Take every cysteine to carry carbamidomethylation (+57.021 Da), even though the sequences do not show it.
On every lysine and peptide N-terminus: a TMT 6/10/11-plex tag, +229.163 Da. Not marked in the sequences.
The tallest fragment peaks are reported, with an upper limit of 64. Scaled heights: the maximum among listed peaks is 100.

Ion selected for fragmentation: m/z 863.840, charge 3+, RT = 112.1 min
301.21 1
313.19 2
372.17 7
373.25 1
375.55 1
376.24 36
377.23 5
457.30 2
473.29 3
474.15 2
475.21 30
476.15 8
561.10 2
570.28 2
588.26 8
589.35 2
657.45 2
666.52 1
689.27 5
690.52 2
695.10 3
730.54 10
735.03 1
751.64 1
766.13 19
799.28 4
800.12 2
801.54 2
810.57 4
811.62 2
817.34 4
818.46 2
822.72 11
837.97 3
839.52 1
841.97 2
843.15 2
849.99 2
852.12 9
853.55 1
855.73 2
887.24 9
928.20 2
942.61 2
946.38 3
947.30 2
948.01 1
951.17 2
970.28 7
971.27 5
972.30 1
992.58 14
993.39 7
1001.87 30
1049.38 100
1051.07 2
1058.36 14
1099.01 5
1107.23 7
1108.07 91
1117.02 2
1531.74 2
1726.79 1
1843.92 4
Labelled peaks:
376.24 y1 +K
475.21 y2 +V
588.26 y3 +L
689.27 y4 +T
817.34 y5 +Q
946.38 y6 +E
810.57 y13^2+
372.17 b2 +AA
970.28 b8
695.10 b12^2+
730.54 b13^2+ +A
766.13 b14^2+ +A
822.72 b15^2+ +L
887.24 b16^2+ +E
951.17 b17^2+ +Q
1001.87 b18^2+ +T
1058.36 b19^2+ +L
1108.07 b20^2+ +V
799.28 y5-H2O
657.45 b11-H2O^2+
992.58 b18-H2O^2+
1049.38 b19-H2O^2+ or b9-H2O
373.25 b2 M+1
377.23 y1 M+1
476.15 y2 M+1
589.35 y3 M+1
800.12 y5-H2O M+1
818.46 y5 M+1
947.30 y6 M+1
971.27 b8 M+1
Potential peptides: {"AAPPPPPIPTYGAALEQTLVK": "good, 90%"}
PTMs: only the fixed ones
Elemental formula: C116[13C]8H199N25[15N]2O32
Calculated monoisotopic mass: 2588.4984 Da
Share of listed intensity explained: 84%
Bonds covered: 11 of 20
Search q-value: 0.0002
Protein match: RNA binding protein fox-1 homolog 3 (Rbfox3, Q8BIF2)
Residues: 240-260
Precursor neutral mass: 2588.498 Da
Order taken from the database: A1-A2, P3-I8, P9-G12

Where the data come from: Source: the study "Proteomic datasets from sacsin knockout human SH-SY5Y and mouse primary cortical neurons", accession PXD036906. The sample material stems from Mus musculus. Digestion was done with trypsin. The fragments were produced by CID. Fragment m/z values are accurate only to about 0.5.